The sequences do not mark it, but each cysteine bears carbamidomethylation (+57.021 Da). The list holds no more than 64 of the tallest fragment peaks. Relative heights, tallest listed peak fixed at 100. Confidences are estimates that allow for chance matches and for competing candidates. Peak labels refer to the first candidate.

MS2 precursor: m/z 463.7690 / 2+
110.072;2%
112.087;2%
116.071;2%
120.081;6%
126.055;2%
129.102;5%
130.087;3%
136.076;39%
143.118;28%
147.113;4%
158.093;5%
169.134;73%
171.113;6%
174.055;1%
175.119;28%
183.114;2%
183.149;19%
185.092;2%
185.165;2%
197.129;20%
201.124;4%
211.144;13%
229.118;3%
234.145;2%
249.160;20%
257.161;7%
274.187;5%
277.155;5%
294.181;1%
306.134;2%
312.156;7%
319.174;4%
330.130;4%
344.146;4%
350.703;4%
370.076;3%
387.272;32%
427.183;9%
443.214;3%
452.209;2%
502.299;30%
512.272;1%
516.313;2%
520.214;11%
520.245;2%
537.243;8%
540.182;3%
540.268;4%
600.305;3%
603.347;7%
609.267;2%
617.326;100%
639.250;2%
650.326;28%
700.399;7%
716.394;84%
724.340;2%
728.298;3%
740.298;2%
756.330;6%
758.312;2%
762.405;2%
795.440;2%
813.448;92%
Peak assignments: immonium R-NH3 (112.087), y1-NH3 (158.093), PV-CO internal (169.134), y1 (175.119), a2 (183.149), PV internal (197.129), DI-CO internal (201.124), b2 (211.144), DI internal (229.118), y2-NH3 (257.161), y2 (274.187), PVD internal (312.156), VDD internal (330.130), DDI internal (344.146), y3 (387.272), PVDD internal (427.183), VDDI internal (443.214), y4 (502.299), a5 (512.272), b5 (540.268), y5-NH3 (600.305), y5 (617.326), y6 (716.394), y7-H2O (795.440), y7 (813.448)
Possible sequences:
1) LPVDDIVR (prob. 0.99)
Mods: none
Chemical formula: C41H71N11O13
Theoretical neutral mass: 925.5233 Da
Precursor mass error: +0.2 ppm
Matched intensity: 70%
Bonds covered: 7 of 7
Observed mass: 925.523 Da
Stretches of unproven order: none

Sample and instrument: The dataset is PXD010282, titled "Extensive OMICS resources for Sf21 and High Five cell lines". Organisms in this study: Spodoptera frugiperda and Trichoplusia ni. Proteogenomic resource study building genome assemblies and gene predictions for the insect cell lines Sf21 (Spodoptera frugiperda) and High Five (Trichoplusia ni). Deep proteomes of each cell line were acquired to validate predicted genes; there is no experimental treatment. Recorded for this sample: strain: Sf21; material: cells; extract: tryptic peptides, high pH reversed-phase prefractionated; method: MaxQuant Andromeda peak list, HCD FTMS. Proteolysis: trypsin. Fragments with a clear isotope pattern were recalculated as singly charged ions.